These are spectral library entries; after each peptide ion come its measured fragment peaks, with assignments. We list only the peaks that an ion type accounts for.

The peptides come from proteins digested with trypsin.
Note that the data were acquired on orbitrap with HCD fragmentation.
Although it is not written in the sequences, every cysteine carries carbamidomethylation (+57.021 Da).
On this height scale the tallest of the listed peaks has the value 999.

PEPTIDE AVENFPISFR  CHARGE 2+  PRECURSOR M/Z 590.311
(120.081;122) (Imm-F)
(143.118;645) (a2+)
(171.113;347) (b2+)
(175.119;49) (y1+)
(201.123;46) (int(IS))
(229.119;37) (int(VE))
(300.155;75) (b3+)
(310.181;104) (y5++)
(322.188;35) (y2+)
(343.162;33) (int(VEN))
(383.715;28) (y6++)
(391.160;33) (int(ENF))
(409.220;124) (y3+)
(414.199;45) (b4+)
(522.303;68) (y4+)
(561.265;63) (b5+)
(602.327;36) (y5-NH3+)
(619.354;999) (y5+)
(766.424;262) (y6+)
(863.442;60) (y7-NH3+)
(880.466;351) (y7+)
(991.495;47) (y8-H2O+)
(992.489;109) (y8-NH3+)
(1009.509;459) (y8+)
Conf.: 99%